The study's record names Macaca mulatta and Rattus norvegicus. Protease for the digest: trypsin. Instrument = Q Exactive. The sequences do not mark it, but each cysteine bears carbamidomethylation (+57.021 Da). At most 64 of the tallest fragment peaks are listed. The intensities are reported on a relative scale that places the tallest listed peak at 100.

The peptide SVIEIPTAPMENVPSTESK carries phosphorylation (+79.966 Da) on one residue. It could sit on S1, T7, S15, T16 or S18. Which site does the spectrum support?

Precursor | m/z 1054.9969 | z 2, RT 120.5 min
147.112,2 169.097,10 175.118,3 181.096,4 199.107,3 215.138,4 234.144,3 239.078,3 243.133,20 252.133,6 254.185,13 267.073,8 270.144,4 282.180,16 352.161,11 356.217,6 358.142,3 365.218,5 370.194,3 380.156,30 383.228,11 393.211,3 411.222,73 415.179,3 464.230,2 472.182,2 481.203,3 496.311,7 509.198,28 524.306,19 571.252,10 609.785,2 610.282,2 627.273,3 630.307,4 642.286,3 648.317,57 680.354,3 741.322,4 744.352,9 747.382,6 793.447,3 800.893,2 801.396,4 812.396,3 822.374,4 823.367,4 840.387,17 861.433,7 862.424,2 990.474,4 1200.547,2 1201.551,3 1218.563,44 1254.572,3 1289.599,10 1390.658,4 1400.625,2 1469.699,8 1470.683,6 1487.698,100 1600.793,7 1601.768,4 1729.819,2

S(+79.97)VIEIPTAPMENVPSTESK, modified at S1. It is S1, and not T7, that fits b3 at 380.156, b4 at 509.198 and y14 at 1487.698. The signal assigned to y6 at 648.317, y11 at 1218.563 and y14 at 1487.698 is compatible with S1 and not with S15. The observation of y6 at 648.317, y11 at 1218.563 and y14 at 1487.698 is consistent with S1 and inconsistent with T16.

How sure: very high, 99%
Interpreted peaks:
m/z 147.112: y1
m/z 234.144: y2
m/z 464.230: y4
m/z 648.317: y6
m/z 747.382: y7
m/z 861.433: y8
m/z 990.474: y9
m/z 1218.563: y11
m/z 609.785: y11²⁺
m/z 1289.599: y12
m/z 1390.658: y13
m/z 1487.698: y14
m/z 744.352: y14²⁺
m/z 1600.793: y15
m/z 800.893: y15²⁺
m/z 1729.819: y16
m/z 267.073: b2
m/z 380.156: b3
m/z 509.198: b4
m/z 630.307: y6-H2O
m/z 1200.547: y11-H2O
m/z 1469.699: y14-H2O
m/z 1470.683: y14-NH3
m/z 169.097: b2-H3PO4
m/z 282.180: b3-H3PO4
m/z 411.222: b4-H3PO4
m/z 524.306: b5-H3PO4
m/z 793.447: b8-H3PO4
m/z 239.078: a2
m/z 352.161: a3
m/z 481.203: a4
m/z 181.096: int. PT-H2O
m/z 199.107: int. PT
m/z 215.138: int. IE-CO
m/z 243.133: int. IE
m/z 252.133: int. PTA-H2O
m/z 270.144: int. PTA
m/z 356.217: int. IEI
m/z 358.142: int. PME
m/z 383.228: int. IPTA
m/z 415.179: int. PSTE
m/z 472.182: int. PMEN
m/z 571.252: int. PMENV
m/z 610.282: y11²⁺ M+1
m/z 801.396: y15²⁺ M+1
m/z 1201.551: y11-H2O M+1